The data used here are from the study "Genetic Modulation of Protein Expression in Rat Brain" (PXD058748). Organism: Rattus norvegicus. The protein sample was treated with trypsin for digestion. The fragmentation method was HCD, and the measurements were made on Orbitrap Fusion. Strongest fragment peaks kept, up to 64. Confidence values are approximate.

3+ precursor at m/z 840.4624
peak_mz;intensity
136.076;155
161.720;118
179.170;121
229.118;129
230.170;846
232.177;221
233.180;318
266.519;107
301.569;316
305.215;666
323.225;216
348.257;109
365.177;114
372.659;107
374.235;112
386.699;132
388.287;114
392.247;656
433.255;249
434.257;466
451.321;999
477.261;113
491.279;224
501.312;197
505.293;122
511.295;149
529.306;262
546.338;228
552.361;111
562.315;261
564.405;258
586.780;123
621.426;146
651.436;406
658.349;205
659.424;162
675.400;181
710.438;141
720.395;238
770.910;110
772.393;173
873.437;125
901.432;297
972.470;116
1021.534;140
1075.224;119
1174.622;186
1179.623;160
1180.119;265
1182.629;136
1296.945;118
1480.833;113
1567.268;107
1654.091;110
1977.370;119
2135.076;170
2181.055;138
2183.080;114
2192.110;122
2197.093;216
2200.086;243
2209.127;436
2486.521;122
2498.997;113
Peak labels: 451.321 -> y1 | 564.405 -> y2 | 651.436 -> y3 | 392.247 -> b1 | 529.306 -> b2 | 658.349 -> b3 | 772.393 -> b4 | 386.699 -> b4^2 | 901.432 -> b5 | 972.470 -> b6 | 586.780 -> b8^2 | 511.295 -> b2-H2O | 501.312 -> a2 | 873.437 -> a5 | 305.215 -> cleaved tag
ID: (+304.21)-SHENEAEALRGEIQSLK(+304.21)
Certainty: 99%
Elemental formula: C95[13C]14H181N27[15N]4O36
Calculated monoisotopic mass: 2518.3637 Da
Observed mass: 2518.365 Da
Order not fixed by the main ion series: E7-A8, L9-Q14